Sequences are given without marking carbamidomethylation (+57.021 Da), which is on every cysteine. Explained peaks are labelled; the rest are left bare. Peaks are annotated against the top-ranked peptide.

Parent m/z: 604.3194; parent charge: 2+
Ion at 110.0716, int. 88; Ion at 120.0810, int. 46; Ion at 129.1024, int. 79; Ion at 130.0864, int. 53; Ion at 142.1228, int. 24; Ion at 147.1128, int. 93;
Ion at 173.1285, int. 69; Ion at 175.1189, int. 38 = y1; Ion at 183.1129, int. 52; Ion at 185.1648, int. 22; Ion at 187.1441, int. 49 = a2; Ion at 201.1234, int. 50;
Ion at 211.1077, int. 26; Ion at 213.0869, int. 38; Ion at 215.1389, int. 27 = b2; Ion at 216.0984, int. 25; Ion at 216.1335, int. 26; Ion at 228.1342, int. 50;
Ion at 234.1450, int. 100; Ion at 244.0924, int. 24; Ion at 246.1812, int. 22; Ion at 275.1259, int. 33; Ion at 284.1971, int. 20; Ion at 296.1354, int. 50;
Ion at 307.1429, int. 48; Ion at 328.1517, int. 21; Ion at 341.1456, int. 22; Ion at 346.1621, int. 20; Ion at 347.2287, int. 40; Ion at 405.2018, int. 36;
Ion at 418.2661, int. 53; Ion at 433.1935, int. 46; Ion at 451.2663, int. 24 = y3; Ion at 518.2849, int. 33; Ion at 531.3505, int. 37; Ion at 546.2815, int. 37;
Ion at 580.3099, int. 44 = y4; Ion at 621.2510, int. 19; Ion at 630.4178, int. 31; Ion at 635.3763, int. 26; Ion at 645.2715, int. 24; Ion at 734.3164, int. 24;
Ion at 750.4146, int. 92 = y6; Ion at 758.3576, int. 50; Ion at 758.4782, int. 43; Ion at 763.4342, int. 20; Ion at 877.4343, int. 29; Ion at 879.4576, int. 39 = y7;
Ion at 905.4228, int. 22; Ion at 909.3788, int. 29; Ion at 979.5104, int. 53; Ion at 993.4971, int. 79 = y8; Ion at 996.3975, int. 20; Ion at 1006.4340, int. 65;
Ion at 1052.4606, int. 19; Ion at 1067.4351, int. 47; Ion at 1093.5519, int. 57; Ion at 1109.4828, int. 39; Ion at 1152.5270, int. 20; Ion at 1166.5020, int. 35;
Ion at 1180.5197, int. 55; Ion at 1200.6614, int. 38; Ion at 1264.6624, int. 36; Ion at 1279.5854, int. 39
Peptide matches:
1. LTNEGIEYLR - 99%
Precursor mass error: -0.2 ppm; Backbone bonds with an ion: 6 of 9; Stretches of unproven order: L1-T2, G5-I6, Y8-L9

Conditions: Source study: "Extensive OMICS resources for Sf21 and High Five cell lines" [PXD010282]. Organisms in this study: Spodoptera frugiperda and Trichoplusia ni. Protein cleavage by trypsin. Processing: isotope clusters collapsed and converted to charge 1; other peaks left as measured.